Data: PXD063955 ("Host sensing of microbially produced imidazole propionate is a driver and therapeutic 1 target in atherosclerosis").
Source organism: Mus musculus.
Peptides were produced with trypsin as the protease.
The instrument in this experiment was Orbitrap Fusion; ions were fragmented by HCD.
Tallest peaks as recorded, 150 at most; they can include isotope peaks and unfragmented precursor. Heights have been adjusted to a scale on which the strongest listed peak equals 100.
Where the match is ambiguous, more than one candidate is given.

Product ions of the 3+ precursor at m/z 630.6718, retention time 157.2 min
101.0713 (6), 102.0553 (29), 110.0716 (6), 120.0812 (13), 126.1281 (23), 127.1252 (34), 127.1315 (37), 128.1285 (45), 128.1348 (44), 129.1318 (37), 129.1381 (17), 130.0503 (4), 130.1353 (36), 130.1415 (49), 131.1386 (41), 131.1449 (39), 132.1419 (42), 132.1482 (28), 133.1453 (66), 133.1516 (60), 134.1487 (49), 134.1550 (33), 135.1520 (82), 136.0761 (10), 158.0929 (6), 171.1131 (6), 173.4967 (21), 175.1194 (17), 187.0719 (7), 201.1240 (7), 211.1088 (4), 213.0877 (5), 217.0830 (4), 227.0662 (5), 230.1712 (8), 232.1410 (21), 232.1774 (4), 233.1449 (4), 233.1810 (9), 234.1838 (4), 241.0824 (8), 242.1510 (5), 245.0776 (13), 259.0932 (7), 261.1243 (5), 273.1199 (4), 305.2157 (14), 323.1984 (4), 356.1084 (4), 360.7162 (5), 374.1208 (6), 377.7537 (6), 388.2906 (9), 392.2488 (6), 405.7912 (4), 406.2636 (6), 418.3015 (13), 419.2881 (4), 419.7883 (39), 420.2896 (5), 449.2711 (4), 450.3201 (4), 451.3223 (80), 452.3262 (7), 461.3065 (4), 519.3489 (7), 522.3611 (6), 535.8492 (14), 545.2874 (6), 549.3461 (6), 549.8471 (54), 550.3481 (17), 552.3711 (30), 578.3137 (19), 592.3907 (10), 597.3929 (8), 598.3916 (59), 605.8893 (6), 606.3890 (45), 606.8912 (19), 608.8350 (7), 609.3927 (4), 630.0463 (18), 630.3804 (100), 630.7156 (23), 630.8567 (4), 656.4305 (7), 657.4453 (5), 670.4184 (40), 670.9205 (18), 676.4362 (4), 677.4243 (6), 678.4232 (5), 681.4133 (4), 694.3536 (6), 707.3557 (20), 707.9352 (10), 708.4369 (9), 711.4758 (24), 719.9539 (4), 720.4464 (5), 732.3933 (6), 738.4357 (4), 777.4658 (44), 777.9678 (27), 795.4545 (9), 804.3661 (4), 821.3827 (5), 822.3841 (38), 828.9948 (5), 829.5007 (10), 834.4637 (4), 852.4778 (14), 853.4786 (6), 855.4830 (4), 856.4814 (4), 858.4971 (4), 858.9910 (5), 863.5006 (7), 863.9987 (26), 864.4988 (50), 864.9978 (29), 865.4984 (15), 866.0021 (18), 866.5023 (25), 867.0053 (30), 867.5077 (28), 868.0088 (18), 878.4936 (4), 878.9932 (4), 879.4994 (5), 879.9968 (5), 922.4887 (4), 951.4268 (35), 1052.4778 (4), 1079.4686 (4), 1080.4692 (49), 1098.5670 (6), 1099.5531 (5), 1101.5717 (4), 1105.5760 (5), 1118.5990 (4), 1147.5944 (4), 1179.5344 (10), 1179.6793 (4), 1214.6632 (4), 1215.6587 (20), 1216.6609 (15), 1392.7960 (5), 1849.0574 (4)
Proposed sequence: [+304.2071]-SGEEDEEVLFK[+304.2071] (very strong, 99%)
Modifications: a TMTpro tag on the N-terminus and a TMTpro tag on K11; Calculated monoisotopic mass: 1888.9915 Da; Matched intensity: 48%; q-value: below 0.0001; Source protein: E3 SUMO-protein ligase RanBP2 (Ranbp2, Q9ERU9); Measured neutral mass: 1888.994 Da; Order not fixed by the main ion series: none
Fragment matches:
* 102.06 = E immonium
* 120.08 = F immonium
* 126.13 = tag reporter
* 127.13 = tag reporter
* 127.13 = tag reporter
* 128.13 = tag reporter
* 128.13 = tag reporter
* 129.13 = tag reporter
* 129.14 = tag reporter
* 130.14 = tag reporter
* 130.14 = tag reporter
* 131.14 = tag reporter
* 131.14 = tag reporter
* 132.14 = tag reporter
* 132.15 = tag reporter
* 133.15 = tag reporter
* 133.15 = tag reporter
* 134.15 = tag reporter
* 134.16 = tag reporter
* 135.15 = tag reporter
* 305.22 = tag ion
* 356.11 = internal-EED-H2O
* 374.12 = internal-EED
* 392.25 = b1
* 449.27 = b2
* 451.32 = y1
* 452.33 = y1 M+1
* 578.31 = b3
* 598.39 = y2
* 707.36 = b4
* 711.48 = y3
* 804.37 = b5-H2O
* 822.38 = b5
* 951.43 = b6
* 1052.48 = a7
* 1080.47 = b7
* 1179.53 = b8